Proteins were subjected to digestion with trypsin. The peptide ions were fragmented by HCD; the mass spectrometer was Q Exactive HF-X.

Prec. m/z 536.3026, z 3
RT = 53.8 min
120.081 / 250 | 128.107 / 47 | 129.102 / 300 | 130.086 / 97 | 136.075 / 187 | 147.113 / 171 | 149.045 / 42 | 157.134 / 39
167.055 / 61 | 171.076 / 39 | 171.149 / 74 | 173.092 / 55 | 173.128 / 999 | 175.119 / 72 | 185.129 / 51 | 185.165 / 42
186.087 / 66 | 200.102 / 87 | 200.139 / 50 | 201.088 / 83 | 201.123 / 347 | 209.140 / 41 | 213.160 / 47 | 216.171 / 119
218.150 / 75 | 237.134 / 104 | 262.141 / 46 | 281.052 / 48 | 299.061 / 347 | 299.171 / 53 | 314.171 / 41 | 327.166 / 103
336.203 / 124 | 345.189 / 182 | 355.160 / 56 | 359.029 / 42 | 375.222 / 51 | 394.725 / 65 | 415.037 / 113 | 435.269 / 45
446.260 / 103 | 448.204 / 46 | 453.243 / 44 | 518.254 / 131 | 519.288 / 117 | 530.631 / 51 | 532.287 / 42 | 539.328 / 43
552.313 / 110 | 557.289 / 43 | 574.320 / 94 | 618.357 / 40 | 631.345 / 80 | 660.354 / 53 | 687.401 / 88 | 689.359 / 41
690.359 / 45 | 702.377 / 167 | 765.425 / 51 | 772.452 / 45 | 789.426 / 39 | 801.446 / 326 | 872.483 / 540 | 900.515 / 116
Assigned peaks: 147.11: y1, 218.15: y2, 518.25: y5, 631.35: y6, 702.38: y7, 801.45: y8, 900.52: y9, 519.29: y10^2, 618.36: y12^2, 129.10: y1-H2O, 130.09: y1-NH3, 200.14: y2-H2O, 201.12: y2-NH3, 687.40: y14-H2O^2, 355.16: b4-NH3, 453.24: b5-H2O, 552.31: b6-H2O, 690.36: b7-NH3, 345.19: b7-H2O^2, 789.43: b8-NH3, 394.73: b8-H2O^2, 530.63: parent-NH3^3, 336.20: int. VVH, 435.27: int. VVVH
Best match: QSGVVVHVVAIGNEAK
ID confidence: 99%
Modifications: none
Calculated mass: 1605.8839 Da
Intensity explained: 39%
Bond coverage: 9 of 15
Precursor neutral mass: 1605.886 Da